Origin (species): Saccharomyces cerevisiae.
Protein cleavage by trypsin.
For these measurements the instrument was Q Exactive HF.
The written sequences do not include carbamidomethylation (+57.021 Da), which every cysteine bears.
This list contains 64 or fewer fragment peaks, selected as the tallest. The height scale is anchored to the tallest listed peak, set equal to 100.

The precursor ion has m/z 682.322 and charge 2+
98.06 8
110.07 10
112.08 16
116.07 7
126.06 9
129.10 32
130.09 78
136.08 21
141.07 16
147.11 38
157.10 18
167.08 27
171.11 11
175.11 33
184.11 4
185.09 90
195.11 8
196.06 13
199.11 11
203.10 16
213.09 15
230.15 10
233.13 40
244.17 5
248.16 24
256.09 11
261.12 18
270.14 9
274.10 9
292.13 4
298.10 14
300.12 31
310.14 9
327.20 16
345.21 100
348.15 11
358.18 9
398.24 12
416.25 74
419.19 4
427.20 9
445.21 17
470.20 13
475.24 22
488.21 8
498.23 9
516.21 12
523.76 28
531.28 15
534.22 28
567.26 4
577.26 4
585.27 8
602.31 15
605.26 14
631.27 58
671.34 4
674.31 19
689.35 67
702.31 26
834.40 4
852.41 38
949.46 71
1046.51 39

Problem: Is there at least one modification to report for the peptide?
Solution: The answer is no.

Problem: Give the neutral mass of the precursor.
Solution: Neutral mass: 1362.629 Da; formula: (m/z − 1.00728) × 2.

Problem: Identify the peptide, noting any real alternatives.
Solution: TTDPPYSADAPTK
Certainty: 0.99

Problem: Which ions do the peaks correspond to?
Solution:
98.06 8 ?
110.07 10 ?
112.08 16 ?
116.07 7 ?
126.06 9 ?
129.10 32 y1-H2O
130.09 78 y1-NH3
136.08 21 immonium Y
141.07 16 ?
147.11 38 y1
157.10 18 ?
167.08 27 ?
171.11 11 int. PT-CO
175.11 33 a2
184.11 4 ?
185.09 90 b2-H2O
195.11 8 int. PP
196.06 13 ?
199.11 11 int. PT
203.10 16 b2
213.09 15 int. DP
230.15 10 y2-H2O
233.13 40 int. PY-CO
244.17 5 ?
248.16 24 y2
256.09 11 int. SAD-H2O
261.12 18 int. PY
270.14 9 int. APT
274.10 9 int. SAD
292.13 4 ?
298.10 14 ?
300.12 31 b3-H2O
310.14 9 int. DPP
327.20 16 y3-H2O
345.21 100 y3
348.15 11 int. PYS
358.18 9 int. PPY
398.24 12 y4-H2O
416.25 74 y4
419.19 4 int. PYSA
427.20 9 ?
445.21 17 int. PPYS
470.20 13 ?
475.24 22 y9 2+
488.21 8 ?
498.23 9 ?
516.21 12 ?
523.76 28 y10 2+
531.28 15 y5
534.22 28 int. PYSAD
567.26 4 ?
577.26 4 ?
585.27 8 ?
602.31 15 y6
605.26 14 int. PYSADA
631.27 58 int. PPYSAD
671.34 4 y7-H2O
674.31 19 ?
689.35 67 y7
702.31 26 ?
834.40 4 y8-H2O
852.41 38 y8
949.46 71 y9
1046.51 39 y10

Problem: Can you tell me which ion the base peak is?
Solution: m/z 345.21 is assigned as y3, that is, the last 3 residues (PTK), charge 1+.